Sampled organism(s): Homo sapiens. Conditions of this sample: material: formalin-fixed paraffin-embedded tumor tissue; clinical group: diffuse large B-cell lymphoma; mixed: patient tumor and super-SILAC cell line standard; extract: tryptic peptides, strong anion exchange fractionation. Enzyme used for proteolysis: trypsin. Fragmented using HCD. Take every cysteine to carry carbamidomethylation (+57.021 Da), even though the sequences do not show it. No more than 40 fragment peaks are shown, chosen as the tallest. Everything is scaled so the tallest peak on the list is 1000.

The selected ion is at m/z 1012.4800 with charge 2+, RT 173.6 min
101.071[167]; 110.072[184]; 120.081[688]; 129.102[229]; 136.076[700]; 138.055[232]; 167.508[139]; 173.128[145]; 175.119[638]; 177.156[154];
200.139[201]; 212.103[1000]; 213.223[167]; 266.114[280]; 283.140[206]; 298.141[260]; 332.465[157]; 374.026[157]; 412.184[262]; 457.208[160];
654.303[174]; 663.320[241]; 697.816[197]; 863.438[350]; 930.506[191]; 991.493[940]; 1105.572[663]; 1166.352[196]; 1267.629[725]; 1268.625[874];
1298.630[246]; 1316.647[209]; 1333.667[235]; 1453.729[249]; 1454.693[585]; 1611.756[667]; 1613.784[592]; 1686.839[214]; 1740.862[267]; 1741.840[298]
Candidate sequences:
#1 NPAEGTWYIQ[Deamidated]SLCQSLR, very high, 98%
PTMs: deamidation on Q10 | Chemical formula: C88H134N24O29S | Bond coverage: 9 of 16
Identified fragments: 212.10: b2, 1268.63: y10, 136.08: immonium Y, 1105.57: y9, 175.12: y1, 1454.69: y11, 863.44: y7, 1741.84: y14, 266.11: b3-NH3, 412.18: b4, 298.14: internal PAE, 663.32: y5, 283.14: b3, 101.07: immonium Q